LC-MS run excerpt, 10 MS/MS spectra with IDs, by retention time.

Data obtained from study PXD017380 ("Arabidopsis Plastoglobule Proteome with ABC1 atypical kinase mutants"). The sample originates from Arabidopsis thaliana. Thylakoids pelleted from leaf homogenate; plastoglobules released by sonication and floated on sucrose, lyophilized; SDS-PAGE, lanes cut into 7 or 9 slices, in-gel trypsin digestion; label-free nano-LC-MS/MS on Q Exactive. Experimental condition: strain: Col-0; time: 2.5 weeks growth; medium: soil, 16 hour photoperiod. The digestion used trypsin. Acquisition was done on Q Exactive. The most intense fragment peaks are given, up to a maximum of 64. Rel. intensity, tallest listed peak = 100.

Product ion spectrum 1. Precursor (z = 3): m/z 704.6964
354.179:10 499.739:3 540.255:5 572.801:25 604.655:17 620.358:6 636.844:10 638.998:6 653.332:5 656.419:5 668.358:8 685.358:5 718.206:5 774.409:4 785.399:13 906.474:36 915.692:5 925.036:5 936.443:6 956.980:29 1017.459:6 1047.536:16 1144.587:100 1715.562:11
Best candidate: AQTPQQWKPPSQDSATLTK
Probability correct: 90%
Alternatives: none found
Error: +1.2 ppm | Explained intensity: 73% | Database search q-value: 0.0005
Fragment ions: PQQ internal 354.179, PQQW internal 540.255, y_11^2 572.801, y_6 620.358, y_12^2 636.844, y_14-17^2 785.399, y_16^2 906.474, y_17^2 956.980, y_10 1047.536, y_11 1144.587

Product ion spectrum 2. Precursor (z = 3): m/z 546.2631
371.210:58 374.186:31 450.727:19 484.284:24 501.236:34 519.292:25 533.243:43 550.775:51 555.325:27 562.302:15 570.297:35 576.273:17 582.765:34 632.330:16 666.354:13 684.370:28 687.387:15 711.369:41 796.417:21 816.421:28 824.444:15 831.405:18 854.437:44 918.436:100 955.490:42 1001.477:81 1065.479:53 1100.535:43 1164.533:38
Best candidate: MELVVM(ox)SM(ox)EAIHSK
Probability correct: 99%
Alternatives: none found
Error: +0.3 ppm | Explained intensity: 61% | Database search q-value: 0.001
Fragment ions: y_3 371.210, y_4 484.284, y_9^2 533.243, y_10-64^2 550.775, y_5 555.325, y_10^2 582.765, y_6-18 666.354, y_6 684.370, y_7 831.405, y_8-64 854.437, y_8 918.436, y_9-64 1001.477, y_9 1065.479, y_10 1164.533

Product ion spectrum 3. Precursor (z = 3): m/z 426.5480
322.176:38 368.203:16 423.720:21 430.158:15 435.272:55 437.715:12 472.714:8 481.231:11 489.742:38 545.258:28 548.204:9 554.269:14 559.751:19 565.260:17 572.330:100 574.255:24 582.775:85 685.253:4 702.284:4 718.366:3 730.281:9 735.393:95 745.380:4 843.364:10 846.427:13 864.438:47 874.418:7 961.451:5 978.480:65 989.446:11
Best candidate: LGENEYHLFR
Probability correct: 99%
Alternatives: none found
Error: +1.7 ppm | Explained intensity: 82% | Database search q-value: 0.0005
Fragment ions: y_5^2 368.203, y_6-18^2 423.720, GENE internal 430.158, y_3 435.272, y_7-17^2 481.231, y_7^2 489.742, y_8-18^2 545.258, y_8^2 554.269, y_4 572.330, y_9-17^2 574.255, y_9^2 582.775, y_5-17 718.366, y_5 735.393, b_7 843.364, y_6-18 846.427, y_6 864.438, y_7-17 961.451, y_7 978.480

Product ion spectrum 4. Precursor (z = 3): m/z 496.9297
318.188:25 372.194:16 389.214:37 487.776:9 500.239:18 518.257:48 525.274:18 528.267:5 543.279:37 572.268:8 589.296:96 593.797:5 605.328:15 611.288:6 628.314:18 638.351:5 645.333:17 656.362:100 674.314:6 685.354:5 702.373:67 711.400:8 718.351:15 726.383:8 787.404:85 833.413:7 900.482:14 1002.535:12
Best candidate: KGDLELMLAEANGK
Probability correct: 90%
Alternatives: none found
Error: +1.3 ppm | Explained intensity: 79% | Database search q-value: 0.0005
Fragment ions: y_4-17 372.194, y_4 389.214, y_5-18 500.239, y_5 518.257, b_5-18 525.274, b_5 543.279, y_6-17 572.268, y_6 589.296, b_6-18 638.351, b_6 656.362, y_7-17 685.354, y_7 702.373, b_7 787.404, y_8 833.413, b_8 900.482

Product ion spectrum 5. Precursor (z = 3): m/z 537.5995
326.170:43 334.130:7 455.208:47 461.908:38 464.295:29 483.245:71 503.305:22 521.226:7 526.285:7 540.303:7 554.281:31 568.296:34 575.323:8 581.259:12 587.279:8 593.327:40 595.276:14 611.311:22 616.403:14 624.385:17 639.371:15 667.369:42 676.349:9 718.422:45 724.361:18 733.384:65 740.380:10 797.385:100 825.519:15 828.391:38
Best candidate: VPEVELM(ox)GM(ox)EGFIK
Probability correct: 90%
Alternatives: none found
Error: +2.2 ppm | Explained intensity: 46% | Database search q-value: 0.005
Fragment ions: b_3 326.170, a_5 526.285, b_5 554.281, PEVEL internal 568.296, y_5-18 575.323, y_5 593.327, a_6 639.371, b_6 667.369, y_7-64 733.384, y_7 797.385

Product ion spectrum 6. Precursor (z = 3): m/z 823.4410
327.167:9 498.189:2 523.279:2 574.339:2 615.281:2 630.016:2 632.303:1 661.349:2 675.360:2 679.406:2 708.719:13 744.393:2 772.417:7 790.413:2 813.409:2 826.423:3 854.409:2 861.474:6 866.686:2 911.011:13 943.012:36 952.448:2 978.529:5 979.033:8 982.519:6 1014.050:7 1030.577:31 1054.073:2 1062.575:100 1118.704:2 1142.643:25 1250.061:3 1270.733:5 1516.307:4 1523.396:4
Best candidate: SASVPAAPAM(ox)EGLKPAISLSENALK
Probability correct: 90%
Alternatives: none found
Error: +0.8 ppm | Explained intensity: 79% | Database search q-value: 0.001
Fragment ions: b_4-18 327.167, PAM(ox)EGL internal 615.281, y_6 661.349, y_8 861.474, y_18-64^2 911.011, y_18^2 943.012, y_19^2 978.529, y_19^2 isotope 979.033, y_20^2 1014.050, y_21-64^2 1030.577, y_21^2 1062.575, y_11 1142.643, y_12 1270.733

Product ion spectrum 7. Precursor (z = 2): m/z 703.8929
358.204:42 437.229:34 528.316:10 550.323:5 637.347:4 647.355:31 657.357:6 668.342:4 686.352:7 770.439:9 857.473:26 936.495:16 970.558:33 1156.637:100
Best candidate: IHWISLEGLPNK
Probability correct: 99%
Alternatives: none found
Error: -0.4 ppm | Explained intensity: 95% | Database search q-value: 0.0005
Fragment ions: y_3 358.204, b_3 437.229, y_5 528.316, b_5 637.347, y_11^2 647.355, y_6 657.357, y_7 770.439, y_8 857.473, b_8 936.495, y_9 970.558, y_10 1156.637

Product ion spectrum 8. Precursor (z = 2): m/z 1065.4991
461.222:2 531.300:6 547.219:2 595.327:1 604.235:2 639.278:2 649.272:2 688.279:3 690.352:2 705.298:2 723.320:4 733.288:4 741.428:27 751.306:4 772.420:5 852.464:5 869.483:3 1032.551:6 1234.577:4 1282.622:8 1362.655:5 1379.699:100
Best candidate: FDSGTGWPSYYQPIGNNVK
Probability correct: 90%
Alternatives: none found
Error: -0.8 ppm | Explained intensity: 81% | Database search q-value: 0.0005
Fragment ions: b_6-18 547.219, PSYYQ internal 639.278, y_12^2 690.352, b_7-18 733.288, y_7 741.428, b_7 751.306, y_8-17 852.464, y_8 869.483, y_9 1032.551, y_12-17 1362.655, y_12 1379.699

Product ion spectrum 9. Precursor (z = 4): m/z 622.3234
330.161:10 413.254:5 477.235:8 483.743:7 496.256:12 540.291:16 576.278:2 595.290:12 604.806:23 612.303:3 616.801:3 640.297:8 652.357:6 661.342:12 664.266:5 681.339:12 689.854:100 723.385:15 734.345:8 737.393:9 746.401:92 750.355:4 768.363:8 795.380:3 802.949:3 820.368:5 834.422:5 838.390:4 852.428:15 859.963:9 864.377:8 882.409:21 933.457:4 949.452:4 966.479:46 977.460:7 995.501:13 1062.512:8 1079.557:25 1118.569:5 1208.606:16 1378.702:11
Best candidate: SLEFYQNILGLEINEARPHDK
Probability correct: 99%
Alternatives: none found
Error: +1.8 ppm | Explained intensity: 90% | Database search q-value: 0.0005
Fragment ions: b_3 330.161, b_4 477.235, y_8^2 483.743, y_4 496.256, y_9^2 540.291, y_10^2 604.806, a_5 612.303, b_5 640.297, y_5 652.357, y_11^2 661.342, y_12-17^2 681.339, y_12^2 689.854, y_6 723.385, y_13-18^2 737.393, y_13^2 746.401, b_6-18 750.355, b_6 768.363, y_14^2 802.949, y_7-18 834.422, y_7 852.428, y_15^2 859.963, b_7-18 864.377, b_7 882.409, y_8-17 949.452, y_8 966.479, b_8-18 977.460, b_8 995.501, y_9-17 1062.512, y_9 1079.557, y_10 1208.606, y_12 1378.702

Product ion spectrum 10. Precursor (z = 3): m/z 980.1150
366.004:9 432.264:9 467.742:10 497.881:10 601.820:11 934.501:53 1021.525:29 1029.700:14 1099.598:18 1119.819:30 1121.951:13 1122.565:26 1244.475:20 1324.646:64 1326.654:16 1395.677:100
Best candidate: C(cam)SYQSFDVEQWLASDTSPYELSAVR
Probability correct: 90%
Alternatives: none found
Error: +3.6 ppm | Explained intensity: 70% | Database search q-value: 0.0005
Fragment ions: y_4 432.264, y_8 934.501, y_9 1021.525, y_10 1122.565, b_10 1244.475, y_12 1324.646, y_13 1395.677